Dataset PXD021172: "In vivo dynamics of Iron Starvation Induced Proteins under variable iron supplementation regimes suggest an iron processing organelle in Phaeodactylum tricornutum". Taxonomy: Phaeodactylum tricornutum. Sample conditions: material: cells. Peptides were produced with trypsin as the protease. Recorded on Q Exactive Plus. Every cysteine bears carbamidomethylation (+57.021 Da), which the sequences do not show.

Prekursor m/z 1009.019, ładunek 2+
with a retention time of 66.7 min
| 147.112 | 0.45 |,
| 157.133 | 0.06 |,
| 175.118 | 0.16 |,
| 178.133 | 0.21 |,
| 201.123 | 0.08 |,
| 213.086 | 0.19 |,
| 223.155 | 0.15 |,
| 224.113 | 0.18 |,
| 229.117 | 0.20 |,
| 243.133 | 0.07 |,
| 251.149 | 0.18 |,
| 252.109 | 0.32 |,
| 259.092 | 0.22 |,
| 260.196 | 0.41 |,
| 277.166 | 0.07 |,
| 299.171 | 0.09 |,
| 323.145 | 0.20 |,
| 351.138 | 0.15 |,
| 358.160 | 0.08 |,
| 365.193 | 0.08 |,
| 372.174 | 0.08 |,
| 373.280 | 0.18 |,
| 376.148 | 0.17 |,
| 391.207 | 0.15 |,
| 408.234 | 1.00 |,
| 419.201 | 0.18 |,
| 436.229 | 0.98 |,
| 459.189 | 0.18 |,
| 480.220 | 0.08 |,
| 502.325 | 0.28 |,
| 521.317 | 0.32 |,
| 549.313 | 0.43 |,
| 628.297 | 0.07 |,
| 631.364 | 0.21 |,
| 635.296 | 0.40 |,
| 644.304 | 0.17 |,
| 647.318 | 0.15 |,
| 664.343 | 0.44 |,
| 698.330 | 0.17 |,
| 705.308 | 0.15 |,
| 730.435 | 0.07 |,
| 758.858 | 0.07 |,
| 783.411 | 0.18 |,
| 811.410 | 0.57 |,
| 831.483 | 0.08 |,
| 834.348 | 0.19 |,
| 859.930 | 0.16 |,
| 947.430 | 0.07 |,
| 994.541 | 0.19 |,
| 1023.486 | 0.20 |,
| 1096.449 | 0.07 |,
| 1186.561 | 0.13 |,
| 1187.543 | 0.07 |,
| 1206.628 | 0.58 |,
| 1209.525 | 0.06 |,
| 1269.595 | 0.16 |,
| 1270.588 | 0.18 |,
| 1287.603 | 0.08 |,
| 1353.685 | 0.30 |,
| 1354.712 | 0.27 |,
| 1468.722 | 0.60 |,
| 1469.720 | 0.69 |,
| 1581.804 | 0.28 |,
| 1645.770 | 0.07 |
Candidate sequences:
  IANHIDFPDYTVEELLK - high
Mods: none
Monoisotopic mass: 2016.0204 Da
Organism: Phaeodactylum tricornutum
Stretches of unproven order: I1-N3, P8-D9
Fragment matches:
147.112: y1
260.196: y2
373.280: y3
502.325: y4
631.364: y5
730.435: y6
831.483: y7
994.541: y8
1206.628: y10
1353.685: y11
1468.722: y12
1581.804: y13
859.930: y14++
299.171: b3
436.229: b4
549.313: b5
664.343: b6
811.410: b7
1023.486: b9
1186.561: b10
1287.603: b11
644.304: b11++
419.201: b4-NH3
647.318: b6-NH3
1269.595: b11-H2O
1270.588: b11-NH3
635.296: b11-H2O++
157.133: a2
408.234: a4
521.317: a5
783.411: a7
201.123: internal TV
213.086: internal PD
223.155: internal HI-CO
224.113: internal NH-CO
229.117: internal ID
243.133: internal EL
251.149: internal HI
252.109: internal NH
259.092: internal EE
323.145: internal ANH
358.160: internal VEE
365.193: internal NHI
372.174: internal EEL
376.148: internal PDY
480.220: internal NHID
705.308: internal PDYTVE
1469.720: y12 M+1